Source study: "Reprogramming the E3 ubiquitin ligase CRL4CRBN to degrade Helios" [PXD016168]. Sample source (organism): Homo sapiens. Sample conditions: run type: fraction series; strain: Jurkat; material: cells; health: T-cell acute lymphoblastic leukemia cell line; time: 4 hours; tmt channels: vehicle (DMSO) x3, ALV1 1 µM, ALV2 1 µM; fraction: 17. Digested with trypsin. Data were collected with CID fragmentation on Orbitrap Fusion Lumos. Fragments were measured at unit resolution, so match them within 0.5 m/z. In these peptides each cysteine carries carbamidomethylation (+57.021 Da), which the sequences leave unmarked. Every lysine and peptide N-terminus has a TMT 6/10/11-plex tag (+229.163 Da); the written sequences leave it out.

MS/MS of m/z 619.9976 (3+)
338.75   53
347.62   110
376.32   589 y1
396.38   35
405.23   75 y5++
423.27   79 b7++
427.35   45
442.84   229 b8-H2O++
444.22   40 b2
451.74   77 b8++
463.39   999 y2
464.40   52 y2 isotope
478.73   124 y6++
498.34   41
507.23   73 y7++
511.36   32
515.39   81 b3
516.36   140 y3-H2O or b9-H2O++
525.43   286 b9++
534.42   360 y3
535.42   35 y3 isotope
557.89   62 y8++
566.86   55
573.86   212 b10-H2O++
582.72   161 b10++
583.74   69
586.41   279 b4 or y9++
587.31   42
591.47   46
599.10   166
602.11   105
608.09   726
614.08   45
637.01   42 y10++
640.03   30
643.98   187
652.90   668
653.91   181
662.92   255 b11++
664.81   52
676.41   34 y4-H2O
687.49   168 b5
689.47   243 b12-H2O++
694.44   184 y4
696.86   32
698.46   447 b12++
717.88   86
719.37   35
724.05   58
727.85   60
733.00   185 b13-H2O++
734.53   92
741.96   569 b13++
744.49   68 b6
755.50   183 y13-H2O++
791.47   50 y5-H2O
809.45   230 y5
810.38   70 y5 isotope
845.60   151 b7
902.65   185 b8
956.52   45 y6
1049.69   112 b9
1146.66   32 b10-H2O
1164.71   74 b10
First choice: TLAATGTGFDCASK, probability 99%
Modified residues: only the fixed ones | Theoretical neutral mass: 1856.9708 Da | Mass error: +0.1 ppm | Share of listed intensity explained: 70% | Cleavages seen: 12 of 13 | Protein's organism: Homo sapiens | Neutral mass: 1856.971 Da | Stretches of unproven order: T1-L2